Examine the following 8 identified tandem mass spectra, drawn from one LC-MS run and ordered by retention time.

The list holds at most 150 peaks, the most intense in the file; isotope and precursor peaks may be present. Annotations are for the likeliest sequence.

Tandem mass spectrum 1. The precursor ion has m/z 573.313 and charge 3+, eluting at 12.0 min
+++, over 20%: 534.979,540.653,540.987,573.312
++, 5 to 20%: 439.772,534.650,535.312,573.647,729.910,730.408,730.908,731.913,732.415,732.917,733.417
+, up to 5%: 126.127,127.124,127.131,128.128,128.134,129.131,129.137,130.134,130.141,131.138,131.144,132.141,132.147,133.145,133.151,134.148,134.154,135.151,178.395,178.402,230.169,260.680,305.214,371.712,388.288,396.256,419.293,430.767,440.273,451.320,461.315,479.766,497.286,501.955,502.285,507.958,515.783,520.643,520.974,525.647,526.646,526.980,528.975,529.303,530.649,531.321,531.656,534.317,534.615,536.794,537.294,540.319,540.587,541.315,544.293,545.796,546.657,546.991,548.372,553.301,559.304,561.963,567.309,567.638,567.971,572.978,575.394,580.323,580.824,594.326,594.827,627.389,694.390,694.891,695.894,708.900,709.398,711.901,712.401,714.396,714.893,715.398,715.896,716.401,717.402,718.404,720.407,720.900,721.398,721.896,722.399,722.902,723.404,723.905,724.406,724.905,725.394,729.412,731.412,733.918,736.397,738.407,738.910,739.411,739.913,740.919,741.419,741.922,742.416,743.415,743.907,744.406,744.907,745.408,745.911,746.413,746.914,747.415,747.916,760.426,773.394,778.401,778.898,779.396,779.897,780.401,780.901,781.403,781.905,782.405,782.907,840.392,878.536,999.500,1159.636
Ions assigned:
540.65 → prec-H3PO4^3+
540.99 → prec-H3PO4^3+ M+1
573.31 → prec^3+
439.77 → y5^2+
573.65 → prec^3+ M+1
742.42 → b4-H3PO4
132.14 → reporter ion
127.13 → reporter ion
129.14 → reporter ion
132.15 → reporter ion
130.13 → reporter ion
130.14 → reporter ion
131.14 → reporter ion
548.37 → y2
128.13 → reporter ion
134.15 → reporter ion
129.13 → reporter ion
133.15 → reporter ion
131.14 → reporter ion
128.13 → reporter ion
135.15 → reporter ion
133.15 → reporter ion
134.15 → reporter ion
126.13 → reporter ion
127.12 → reporter ion
461.32 → b1
580.32 → y8-H3PO4^2+
536.79 → b7-H3PO4^2+
567.64 → prec-NH3^3+
878.54 → y5
1159.64 → y8-H3PO4
440.27 → y5^2+ M+1
567.31 → prec-H2O^3+
430.77 → y5-H2O^2+
305.21 → tag ion
840.39 → b4
627.39 → b3-H3PO4
497.29 → y6^2+
743.42 → b4-H3PO4 M+1
371.71 → b4-H3PO4^2+
451.32 → y1
396.26 → y4^2+
580.82 → y8-H3PO4^2+ M+1
537.29 → b7-H3PO4^2+ M+1
567.97 → prec-NH3^3+ M+1
Rank 1: (tmtpro)-RPS(ph)DSSRPK(tmtpro)
P(correct): 0.85
Alternative assignments: something else 0.15

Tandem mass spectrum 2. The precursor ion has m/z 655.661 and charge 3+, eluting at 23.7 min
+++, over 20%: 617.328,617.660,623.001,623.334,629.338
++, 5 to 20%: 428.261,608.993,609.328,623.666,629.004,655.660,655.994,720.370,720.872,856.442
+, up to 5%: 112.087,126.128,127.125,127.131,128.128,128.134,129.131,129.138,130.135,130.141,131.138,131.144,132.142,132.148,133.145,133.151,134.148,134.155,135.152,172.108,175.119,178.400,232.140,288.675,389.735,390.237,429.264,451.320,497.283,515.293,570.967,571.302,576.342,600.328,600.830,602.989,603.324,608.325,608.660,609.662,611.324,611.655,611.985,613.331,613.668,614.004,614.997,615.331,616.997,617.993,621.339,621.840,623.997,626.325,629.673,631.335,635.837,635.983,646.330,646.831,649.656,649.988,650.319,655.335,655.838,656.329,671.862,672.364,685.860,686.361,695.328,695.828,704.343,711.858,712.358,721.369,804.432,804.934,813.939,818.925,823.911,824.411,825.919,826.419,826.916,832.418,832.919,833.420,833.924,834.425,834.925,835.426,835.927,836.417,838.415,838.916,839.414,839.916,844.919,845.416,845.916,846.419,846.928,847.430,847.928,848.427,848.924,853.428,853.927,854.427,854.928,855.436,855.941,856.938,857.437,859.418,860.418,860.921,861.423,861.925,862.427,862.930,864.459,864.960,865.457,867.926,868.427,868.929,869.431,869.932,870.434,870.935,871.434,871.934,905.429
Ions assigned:
623.00 → prec-H3PO4^3+
655.99 → prec^3+ M+1
720.87 → b9-H3PO4^2+ M+1
428.26 → y4
720.37 → b9-H3PO4^2+
655.66 → prec^3+
650.32 → prec-NH3^3+ M+1
649.99 → prec-NH3^3+
175.12 → y1
130.14 → reporter ion
129.14 → reporter ion
128.13 → reporter ion
646.83 → y11-H3PO4^2+ M+1
130.14 → reporter ion
129.13 → reporter ion
135.15 → reporter ion
134.15 → reporter ion
656.33 → prec^3+ M+2
133.15 → reporter ion
132.15 → reporter ion
131.14 → reporter ion
646.33 → y11-H3PO4^2+
131.14 → reporter ion
127.13 → reporter ion
132.14 → reporter ion
134.16 → reporter ion
133.15 → reporter ion
127.13 → reporter ion
232.14 → y2
128.13 → reporter ion
126.13 → reporter ion
686.36 → b8^2+ M+1
576.34 → b2
429.26 → y4 M+1
497.28 → y5-H3PO4
626.33 → y6-H3PO4
621.34 → b7^2+
621.84 → b7^2+ M+1
685.86 → b8^2+
721.37 → b9-H3PO4^2+ M+2
649.66 → prec-H2O^3+
112.09 → Imm-R-NH3
288.68 → b2^2+
Rank 1: (tmtpro)-RDNTFFRES(ph)PVGR
P(correct): 0.99
Alternative assignments: none in contention

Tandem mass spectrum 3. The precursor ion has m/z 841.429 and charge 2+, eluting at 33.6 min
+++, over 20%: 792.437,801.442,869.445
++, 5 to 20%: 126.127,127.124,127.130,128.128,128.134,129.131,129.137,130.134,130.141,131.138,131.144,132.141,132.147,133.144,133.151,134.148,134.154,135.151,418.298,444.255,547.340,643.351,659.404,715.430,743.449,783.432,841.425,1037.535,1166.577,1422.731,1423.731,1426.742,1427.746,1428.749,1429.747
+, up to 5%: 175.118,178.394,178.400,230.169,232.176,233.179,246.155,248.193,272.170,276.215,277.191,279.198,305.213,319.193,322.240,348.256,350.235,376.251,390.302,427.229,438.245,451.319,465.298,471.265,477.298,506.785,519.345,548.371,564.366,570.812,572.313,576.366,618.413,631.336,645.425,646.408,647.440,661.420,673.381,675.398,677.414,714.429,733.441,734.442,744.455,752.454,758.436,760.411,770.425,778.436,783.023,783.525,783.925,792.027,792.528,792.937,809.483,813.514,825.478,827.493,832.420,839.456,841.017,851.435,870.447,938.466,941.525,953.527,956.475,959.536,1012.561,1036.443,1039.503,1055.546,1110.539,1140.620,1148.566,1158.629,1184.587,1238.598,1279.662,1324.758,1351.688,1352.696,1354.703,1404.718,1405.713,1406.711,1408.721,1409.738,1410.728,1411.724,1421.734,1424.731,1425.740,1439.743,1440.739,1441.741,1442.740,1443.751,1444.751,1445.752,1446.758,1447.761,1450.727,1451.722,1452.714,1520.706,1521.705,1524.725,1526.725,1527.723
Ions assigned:
792.44 → prec-H3PO4^2+
869.45 → y8
841.43 → prec^2+
715.43 → b4-H3PO4
127.13 → reporter ion
129.14 → reporter ion
643.35 → y6
129.13 → reporter ion
130.13 → reporter ion
128.13 → reporter ion
130.14 → reporter ion
128.13 → reporter ion
418.30 → b1
127.12 → reporter ion
134.15 → reporter ion
133.15 → reporter ion
135.15 → reporter ion
132.15 → reporter ion
131.14 → reporter ion
132.14 → reporter ion
126.13 → reporter ion
133.14 → reporter ion
131.14 → reporter ion
1166.58 → y11-H3PO4
547.34 → b2
444.26 → y4
134.15 → reporter ion
1037.54 → y10-H3PO4
1140.62 → b8-H3PO4
305.21 → tag ion
175.12 → y1
427.23 → y4-NH3
646.41 → b3
390.30 → a1
938.47 → y9-H3PO4
941.53 → b6-H3PO4
572.31 → y5
1012.56 → b7-H3PO4
832.42 → prec-H2O^2+
1238.60 → b8
792.94 → prec-H3PO4^2+ M+1
519.35 → a2
1110.54 → b7
870.45 → y8 M+1
851.44 → y8-H2O
246.16 → y2
1039.50 → b6
1036.44 → y9
618.41 → a3
Rank 1: (tmtpro)-LEVS(ph)PEAQPTAR
P(correct): 0.99
Alternative assignments: none in contention

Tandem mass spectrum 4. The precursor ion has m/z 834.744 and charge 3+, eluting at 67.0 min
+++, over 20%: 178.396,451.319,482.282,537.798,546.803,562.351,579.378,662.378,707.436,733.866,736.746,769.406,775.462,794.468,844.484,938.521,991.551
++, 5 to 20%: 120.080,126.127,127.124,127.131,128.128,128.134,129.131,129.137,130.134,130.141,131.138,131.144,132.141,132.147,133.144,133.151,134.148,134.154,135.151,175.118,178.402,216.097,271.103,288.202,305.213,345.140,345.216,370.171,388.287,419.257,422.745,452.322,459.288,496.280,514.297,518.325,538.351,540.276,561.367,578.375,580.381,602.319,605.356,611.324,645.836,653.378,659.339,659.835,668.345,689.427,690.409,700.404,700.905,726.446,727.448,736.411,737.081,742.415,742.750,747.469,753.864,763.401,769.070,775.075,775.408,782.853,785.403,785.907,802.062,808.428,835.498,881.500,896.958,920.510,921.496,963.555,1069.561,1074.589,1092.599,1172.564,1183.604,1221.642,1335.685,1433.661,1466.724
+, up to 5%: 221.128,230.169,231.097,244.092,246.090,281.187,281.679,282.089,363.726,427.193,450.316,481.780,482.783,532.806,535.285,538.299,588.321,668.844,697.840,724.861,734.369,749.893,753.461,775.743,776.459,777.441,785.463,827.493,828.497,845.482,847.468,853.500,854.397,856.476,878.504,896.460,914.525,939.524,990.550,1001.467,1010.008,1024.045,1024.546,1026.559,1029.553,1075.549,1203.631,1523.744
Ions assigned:
451.32 → y1
579.38 → y2
938.52 → y6
991.55 → b7-H3PO4
562.35 → y2-NH3
775.46 → b5
794.47 → y4
662.38 → b4
707.44 → y3
844.48 → b6-H3PO4
605.36 → b3
1221.64 → b9-H3PO4
518.33 → b2
127.13 → reporter ion
132.15 → reporter ion
133.14 → reporter ion
120.08 → Imm-F
130.14 → reporter ion
131.14 → reporter ion
128.13 → reporter ion
690.41 → y3-NH3
881.50 → y5
127.12 → reporter ion
130.13 → reporter ion
1092.60 → b8-H3PO4
129.13 → reporter ion
1335.69 → b10-H3PO4
131.14 → reporter ion
132.14 → reporter ion
135.15 → reporter ion
134.15 → reporter ion
126.13 → reporter ion
305.21 → tag ion
134.15 → reporter ion
129.14 → reporter ion
128.13 → reporter ion
133.15 → reporter ion
1069.56 → y7
419.26 → b1
1183.60 → y8
452.32 → y1 M+1
561.37 → y2-H2O
1172.56 → b8-H2O
921.50 → y6-NH3
345.14 → TEN internal
747.47 → a5
920.51 → y6-H2O
216.10 → SQ internal
1466.72 → b11-H3PO4
1433.66 → b10
580.38 → y2 M+1
689.43 → y3-H2O
281.68 → y2-NH3^2+
845.48 → b6-H3PO4 M+1
777.44 → y4-NH3
939.52 → y6 M+1
244.09 → EN internal
231.10 → TE internal
776.46 → y4-H2O
535.29 → y7^2+
246.09 → NM internal
1523.74 → b12-H3PO4
Rank 1: (tmtpro)-NVSGIS(ph)FTENMGSSQQK(tmtpro)
P(correct): 0.99
Alternative assignments: none in contention

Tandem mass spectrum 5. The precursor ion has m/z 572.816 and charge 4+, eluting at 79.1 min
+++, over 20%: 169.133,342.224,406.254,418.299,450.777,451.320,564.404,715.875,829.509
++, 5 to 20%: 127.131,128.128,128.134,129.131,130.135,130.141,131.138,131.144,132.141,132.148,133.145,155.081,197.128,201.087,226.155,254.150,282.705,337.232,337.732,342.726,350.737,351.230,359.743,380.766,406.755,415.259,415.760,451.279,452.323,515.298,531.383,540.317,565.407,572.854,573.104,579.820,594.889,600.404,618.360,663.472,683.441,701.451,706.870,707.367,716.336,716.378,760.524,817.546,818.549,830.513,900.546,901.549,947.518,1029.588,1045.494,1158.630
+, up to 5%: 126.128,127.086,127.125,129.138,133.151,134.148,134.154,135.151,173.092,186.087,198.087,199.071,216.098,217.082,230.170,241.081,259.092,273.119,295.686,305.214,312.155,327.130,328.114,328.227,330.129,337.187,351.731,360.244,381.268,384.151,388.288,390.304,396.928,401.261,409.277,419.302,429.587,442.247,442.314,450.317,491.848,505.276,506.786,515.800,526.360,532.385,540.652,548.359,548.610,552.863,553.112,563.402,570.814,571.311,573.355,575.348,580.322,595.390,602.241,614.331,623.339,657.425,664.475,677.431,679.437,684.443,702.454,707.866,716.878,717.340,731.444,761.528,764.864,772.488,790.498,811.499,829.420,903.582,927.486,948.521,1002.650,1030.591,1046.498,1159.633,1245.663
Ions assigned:
451.32 → y1
564.40 → y2
829.51 → b5-H3PO4
169.13 → PV-CO internal
418.30 → b1
565.41 → y2 M+1
701.45 → b4-H3PO4
760.52 → y4
900.55 → b6-H3PO4
663.47 → y3
452.32 → y1 M+1
817.55 → y5
1029.59 → b7-H3PO4
380.77 → y4^2+
531.38 → b2
197.13 → PV internal
155.08 → GP internal
201.09 → AE internal
1158.63 → b8-H3PO4
830.51 → b5-H3PO4 M+1
600.40 → b3-H3PO4
130.14 → reporter ion
130.14 → reporter ion
131.14 → reporter ion
254.15 → GPV internal
901.55 → b6-H3PO4 M+1
129.13 → reporter ion
132.15 → reporter ion
133.15 → reporter ion
128.13 → reporter ion
127.13 → reporter ion
282.71 → y2^2+
128.13 → reporter ion
818.55 → y5 M+1
132.14 → reporter ion
131.14 → reporter ion
127.13 → reporter ion
216.10 → SQ internal
129.14 → reporter ion
259.09 → EE internal
305.21 → tag ion
761.53 → y4 M+1
133.15 → reporter ion
702.45 → b4-H3PO4 M+1
135.15 → reporter ion
134.15 → reporter ion
134.15 → reporter ion
127.09 → GP-CO internal
330.13 → AEE internal
1030.59 → b7-H3PO4 M+1
126.13 → reporter ion
664.48 → y3 M+1
1159.63 → b8-H3PO4 M+1
381.27 → y4^2+ M+1
173.09 → AE-CO internal
273.12 → SQG internal
1245.66 → b9-H3PO4
241.08 → EE-H2O internal
419.30 → b1 M+1
186.09 → QG internal
199.07 → ES-H2O internal
217.08 → ES internal
390.30 → a1
409.28 → y5^2+
927.49 → b5
198.09 → SQ-H2O internal
532.39 → b2 M+1
Rank 1: (tmtpro)-LLS(ph)TQAEESQGPVLK(tmtpro)
P(correct): 0.90
Alternative assignments: (tmtpro)-LLST(ph)QAEESQGPVLK(tmtpro) 0.10
Too few site-determining ions to place the modification firmly.

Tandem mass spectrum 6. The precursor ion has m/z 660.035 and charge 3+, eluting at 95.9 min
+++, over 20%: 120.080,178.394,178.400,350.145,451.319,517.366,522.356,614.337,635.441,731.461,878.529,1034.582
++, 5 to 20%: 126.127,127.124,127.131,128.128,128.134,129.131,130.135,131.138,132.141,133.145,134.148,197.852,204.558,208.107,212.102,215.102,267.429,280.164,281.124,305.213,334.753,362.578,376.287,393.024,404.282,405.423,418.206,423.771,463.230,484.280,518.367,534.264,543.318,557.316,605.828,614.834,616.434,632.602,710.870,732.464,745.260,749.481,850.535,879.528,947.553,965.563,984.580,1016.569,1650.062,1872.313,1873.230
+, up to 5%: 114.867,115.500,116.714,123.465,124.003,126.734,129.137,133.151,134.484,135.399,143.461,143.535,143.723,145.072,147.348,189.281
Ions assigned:
522.36 → y2
731.46 → b4
878.53 → b5
451.32 → y1
635.44 → y3
1034.58 → b7-H3PO4
120.08 → Imm-F
517.37 → b2
212.10 → PN internal
616.43 → b3
749.48 → y4
879.53 → b5 M+1
305.21 → tag ion
732.46 → b4 M+1
128.13 → reporter ion
404.28 → b1
133.15 → reporter ion
850.54 → a5
126.13 → reporter ion
127.13 → reporter ion
132.14 → reporter ion
131.14 → reporter ion
965.56 → b6
947.55 → b6-H2O
130.14 → reporter ion
423.77 → y5^2+
127.12 → reporter ion
129.13 → reporter ion
128.13 → reporter ion
518.37 → b2 M+1
376.29 → a1
134.15 → reporter ion
215.10 → VD internal
133.15 → reporter ion
129.14 → reporter ion
Rank 1: (tmtpro)-VIVDFSS(ph)PNIAK(tmtpro)
P(correct): 0.98
Alternative assignments: none in contention

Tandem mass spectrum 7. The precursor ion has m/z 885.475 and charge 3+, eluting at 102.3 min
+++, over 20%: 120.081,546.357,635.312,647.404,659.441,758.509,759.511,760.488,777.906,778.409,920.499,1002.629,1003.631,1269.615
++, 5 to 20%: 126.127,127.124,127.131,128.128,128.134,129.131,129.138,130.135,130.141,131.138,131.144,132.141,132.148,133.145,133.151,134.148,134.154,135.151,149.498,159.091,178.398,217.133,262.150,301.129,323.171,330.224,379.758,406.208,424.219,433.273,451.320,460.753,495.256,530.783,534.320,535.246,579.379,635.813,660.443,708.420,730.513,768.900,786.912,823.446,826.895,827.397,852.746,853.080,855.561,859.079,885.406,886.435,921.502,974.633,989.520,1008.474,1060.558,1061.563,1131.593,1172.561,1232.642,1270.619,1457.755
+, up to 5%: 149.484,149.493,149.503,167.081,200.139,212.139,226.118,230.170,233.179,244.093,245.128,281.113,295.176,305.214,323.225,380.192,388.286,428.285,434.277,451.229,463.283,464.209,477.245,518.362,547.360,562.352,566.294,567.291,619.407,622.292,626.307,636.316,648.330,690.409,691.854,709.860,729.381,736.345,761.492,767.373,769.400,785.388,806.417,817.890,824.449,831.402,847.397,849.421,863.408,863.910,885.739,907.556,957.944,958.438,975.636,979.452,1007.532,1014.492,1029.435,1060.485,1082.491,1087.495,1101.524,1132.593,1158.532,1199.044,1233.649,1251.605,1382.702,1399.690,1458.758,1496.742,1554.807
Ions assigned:
758.51 → b4
1002.63 → b6
659.44 → b3
777.91 → y12-H3PO4^2+
778.41 → y12-H3PO4^2+ M+1
920.50 → y5
759.51 → b4 M+1
120.08 → Imm-F
546.36 → b2
1003.63 → b6 M+1
451.32 → y1
433.27 → b1
1060.56 → y7-H3PO4
323.17 → PPQ internal
826.90 → y12^2+
130.14 → reporter ion
130.14 → reporter ion
708.42 → y3
989.52 → y6-H3PO4
128.13 → reporter ion
133.15 → reporter ion
579.38 → y2
132.15 → reporter ion
133.15 → reporter ion
134.15 → reporter ion
129.13 → reporter ion
1457.76 → y11-H3PO4
131.14 → reporter ion
127.12 → reporter ion
974.63 → a6
660.44 → b3 M+1
132.14 → reporter ion
127.13 → reporter ion
1232.64 → y9-H3PO4
126.13 → reporter ion
134.15 → reporter ion
921.50 → y5 M+1
131.14 → reporter ion
129.14 → reporter ion
135.15 → reporter ion
827.40 → y12^2+ M+1
128.13 → reporter ion
823.45 → y4
535.25 → y6-H2O^2+
217.13 → PF-CO internal
460.75 → y5^2+
1131.59 → y8-H3PO4
730.51 → a4
1061.56 → y7-H3PO4 M+1
495.26 → PPQTA internal
530.78 → y7-H3PO4^2+
424.22 → PPQT internal
855.56 → b5
305.21 → tag ion
975.64 → a6 M+1
518.36 → a2
729.38 → y11-H3PO4^2+
1458.76 → y11-H3PO4 M+1
245.13 → PF internal
547.36 → b2 M+1
1554.81 → y12-H3PO4
817.89 → y12-H2O^2+
566.29 → PPQTAA internal
690.41 → y3-H2O
226.12 → PQ internal
562.35 → y2-NH3
1132.59 → y8-H3PO4 M+1
1158.53 → y7
806.42 → y4-NH3
567.29 → PFPPQ internal
824.45 → y4 M+1
1087.50 → y6
434.28 → b1 M+1
1233.65 → y9-H3PO4 M+1
Rank 1: (tmtpro)-QILVPFPPQTAAS(ph)PDEQK(tmtpro)
P(correct): 0.99
Alternative assignments: none in contention

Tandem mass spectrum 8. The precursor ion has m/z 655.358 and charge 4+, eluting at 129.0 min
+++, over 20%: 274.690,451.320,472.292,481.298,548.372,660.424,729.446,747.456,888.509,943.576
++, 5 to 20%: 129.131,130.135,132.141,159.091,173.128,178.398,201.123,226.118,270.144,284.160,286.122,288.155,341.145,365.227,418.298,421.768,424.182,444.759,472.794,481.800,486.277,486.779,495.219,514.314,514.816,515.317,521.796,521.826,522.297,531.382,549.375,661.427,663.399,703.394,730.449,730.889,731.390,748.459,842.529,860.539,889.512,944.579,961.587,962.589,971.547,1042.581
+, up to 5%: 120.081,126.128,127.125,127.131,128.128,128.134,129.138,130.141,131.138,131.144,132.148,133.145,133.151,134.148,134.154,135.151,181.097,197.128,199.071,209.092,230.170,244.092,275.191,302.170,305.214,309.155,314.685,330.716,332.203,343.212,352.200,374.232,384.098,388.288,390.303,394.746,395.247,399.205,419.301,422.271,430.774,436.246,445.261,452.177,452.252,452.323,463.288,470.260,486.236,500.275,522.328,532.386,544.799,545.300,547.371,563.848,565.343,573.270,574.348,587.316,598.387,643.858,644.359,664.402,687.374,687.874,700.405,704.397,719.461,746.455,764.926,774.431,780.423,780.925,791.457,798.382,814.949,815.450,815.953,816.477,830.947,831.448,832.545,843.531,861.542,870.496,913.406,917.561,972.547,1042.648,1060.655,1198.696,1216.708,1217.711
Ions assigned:
548.37 → y2
747.46 → b4
660.42 → b3
729.45 → b4-H2O
943.58 → b6-H2O
274.69 → y2^2+
888.51 → y5
451.32 → y1
663.40 → y3
486.28 → y6-H3PO4^2+
860.54 → b5
521.80 → y7-H3PO4^2+
418.30 → b1
173.13 → SI-CO internal
444.76 → y5^2+
531.38 → b2
549.38 → y2 M+1
341.15 → PQD internal
961.59 → b6
748.46 → b4 M+1
730.89 → y11-H3PO4^2+
944.58 → b6-H2O M+1
201.12 → SI internal
270.14 → TVS-H2O internal
284.16 → SIT-H2O internal
842.53 → b5-H2O
661.43 → b3 M+1
889.51 → y5 M+1
731.39 → y11-H3PO4^2+ M+1
486.78 → y6-H3PO4^2+ M+1
730.45 → b4-H2O M+1
226.12 → PQ internal
971.55 → y6-H3PO4
962.59 → b6 M+1
288.16 → TVS internal
522.30 → y7-H3PO4^2+ M+1
1042.58 → y7-H3PO4
130.14 → reporter ion
129.13 → reporter ion
132.14 → reporter ion
128.13 → reporter ion
129.14 → reporter ion
445.26 → y5^2+ M+1
131.14 → reporter ion
861.54 → b5 M+1
791.46 → y4
131.14 → reporter ion
305.21 → tag ion
133.15 → reporter ion
130.14 → reporter ion
134.15 → reporter ion
687.37 → y10-H3PO4^2+
127.13 → reporter ion
132.15 → reporter ion
127.13 → reporter ion
780.42 → y12-H3PO4^2+
643.86 → y9-H3PO4^2+
128.13 → reporter ion
134.15 → reporter ion
687.87 → y10-H3PO4^2+ M+1
384.10 → MAT(ph) internal
275.19 → y2^2+ M+1
664.40 → y3 M+1
532.39 → b2 M+1
1216.71 → b9-H2O
133.15 → reporter ion
774.43 → y4-NH3
135.15 → reporter ion
452.32 → y1 M+1
436.25 → y5-NH3^2+
832.55 → a5
831.45 → y13-H3PO4^2+ M+1
587.32 → y8-H3PO4^2+
126.13 → reporter ion
843.53 → b5-H2O M+1
332.20 → y3^2+
972.55 → y6-H3PO4 M+1
390.30 → a1
644.36 → y9-H3PO4^2+ M+1
830.95 → y13-H3PO4^2+
1060.66 → b7
780.93 → y12-H3PO4^2+ M+1
719.46 → a4
302.17 → SIT internal
419.30 → b1 M+1
1217.71 → b9-H2O M+1
1042.65 → b7-H2O
244.09 → QD internal
870.50 → y5-H2O
Rank 1: (tmtpro)-ILESITVSSLMAT(ph)PQDPK(tmtpro)
P(correct): 0.99
Alternative assignments: none in contention

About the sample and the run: The sample derives from Homo sapiens. Recorded for this sample: extract: phosphopeptide enrichment (Fe-NTA). Digest: trypsin. Fragmentation by HCD; spectra measured on Orbitrap Fusion Lumos.